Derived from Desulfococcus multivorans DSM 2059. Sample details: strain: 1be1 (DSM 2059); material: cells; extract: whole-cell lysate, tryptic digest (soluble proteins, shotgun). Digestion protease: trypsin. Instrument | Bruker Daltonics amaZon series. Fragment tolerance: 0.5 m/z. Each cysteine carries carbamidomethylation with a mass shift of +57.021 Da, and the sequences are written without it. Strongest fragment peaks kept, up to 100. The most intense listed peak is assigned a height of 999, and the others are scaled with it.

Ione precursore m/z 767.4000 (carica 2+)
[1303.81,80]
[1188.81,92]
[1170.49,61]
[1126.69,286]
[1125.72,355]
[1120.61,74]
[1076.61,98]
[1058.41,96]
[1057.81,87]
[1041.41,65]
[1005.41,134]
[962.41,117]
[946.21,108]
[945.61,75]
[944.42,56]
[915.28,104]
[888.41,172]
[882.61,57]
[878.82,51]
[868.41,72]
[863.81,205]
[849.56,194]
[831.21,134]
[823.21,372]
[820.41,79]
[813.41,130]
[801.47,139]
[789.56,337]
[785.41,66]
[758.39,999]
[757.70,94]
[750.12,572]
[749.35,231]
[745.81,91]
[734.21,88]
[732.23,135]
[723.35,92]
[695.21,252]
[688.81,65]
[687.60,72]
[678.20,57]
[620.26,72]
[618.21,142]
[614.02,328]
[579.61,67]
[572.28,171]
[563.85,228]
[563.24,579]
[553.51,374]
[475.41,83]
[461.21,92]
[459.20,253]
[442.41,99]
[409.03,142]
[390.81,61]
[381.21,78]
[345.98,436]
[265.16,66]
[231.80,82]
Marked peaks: 345.98 [y3+]; 459.20 [y4+]; 572.28 [y5+]; 801.47 [y7+]; 915.28 [y8+]; 1125.72 [y10+]; 563.24 [y10++]; 614.02 [y11++]; 695.21 [y12++]; 409.03 [b4+]; 962.41 [b9+]; 831.21 [b8-NH3+]; 944.42 [b9-H2O+]; 1058.41 [b10-NH3+]; 1170.49 [b11-H2O+]; 381.21 [a4+]; 820.41 [a8+]; 758.39 [p-H2O++]; 1126.69 [y10+ M+1]
Likeliest peptide: GSYTPLNDNIINGR [very high]
Mods: none
Theoretical neutral mass: 1532.7583 Da
Order not fixed by the main ion series: G1-S2, P5-L6, D8-N9, N12-R14